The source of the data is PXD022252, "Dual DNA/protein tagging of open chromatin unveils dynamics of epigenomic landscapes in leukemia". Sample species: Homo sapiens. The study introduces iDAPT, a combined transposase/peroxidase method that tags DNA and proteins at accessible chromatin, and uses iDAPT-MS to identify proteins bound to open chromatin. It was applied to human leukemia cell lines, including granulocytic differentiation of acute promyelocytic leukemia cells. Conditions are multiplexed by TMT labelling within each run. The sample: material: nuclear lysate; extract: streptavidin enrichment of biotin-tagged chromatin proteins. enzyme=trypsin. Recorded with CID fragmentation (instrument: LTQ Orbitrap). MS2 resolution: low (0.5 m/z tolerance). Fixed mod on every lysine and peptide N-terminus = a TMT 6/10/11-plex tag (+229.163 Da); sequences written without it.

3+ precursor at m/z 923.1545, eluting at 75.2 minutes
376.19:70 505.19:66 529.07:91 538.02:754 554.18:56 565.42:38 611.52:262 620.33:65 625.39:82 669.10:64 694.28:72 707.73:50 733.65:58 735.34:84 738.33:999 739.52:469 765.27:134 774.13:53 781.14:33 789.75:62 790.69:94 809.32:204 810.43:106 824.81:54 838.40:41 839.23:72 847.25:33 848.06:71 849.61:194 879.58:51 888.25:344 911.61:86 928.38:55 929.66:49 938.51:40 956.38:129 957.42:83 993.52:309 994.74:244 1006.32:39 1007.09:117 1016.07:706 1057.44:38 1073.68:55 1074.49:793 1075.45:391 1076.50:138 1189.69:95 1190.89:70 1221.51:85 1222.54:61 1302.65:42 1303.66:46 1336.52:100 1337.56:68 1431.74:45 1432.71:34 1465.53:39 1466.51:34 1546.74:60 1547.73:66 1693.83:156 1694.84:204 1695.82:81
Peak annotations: 738.33 b5; 1074.49 y7; 538.02 y7++; 739.52 b5 isotope; 1075.45 y7 isotope; 888.25 y13++; 993.52 b8; 611.52 y8++; 1694.84 b14 isotope; 1693.83 b14; 1336.52 y9; 1189.69 b10; 1221.51 y8; 735.34 y4; 625.39 b4; 376.19 y1; 1190.89 b10 isotope; 1337.56 y9 isotope; 505.19 y2; 1547.73 b13 isotope; 620.33 y3; 789.75 y11++; 1222.54 y8 isotope; 1546.74 b13; 1431.74 b12; 1302.65 b11; 838.40 b14-H2O++; 938.51 y14++; 1465.53 y10; 1057.44 y7-NH3; 1466.51 y10 isotope; 1432.71 b12 isotope
Best hit: APLNIPGTPVLEDFPQNDDEK, probability 99%
Modified residues: only the fixed ones
Formula: C118[13C]8H197N27[15N]2O40
Calculated monoisotopic mass: 2766.4482 Da
Intensity explained: 64%
Bond coverage: 13 of 20
From protein: Condensin complex subunit 2 (NCAPH, Q15003)
Residues: 42-62
Protein's organism: Homo sapiens
Neutral mass: 2766.442 Da
Stretches of unproven order: A1-N4, P6-G7, P9-V10, P15-N17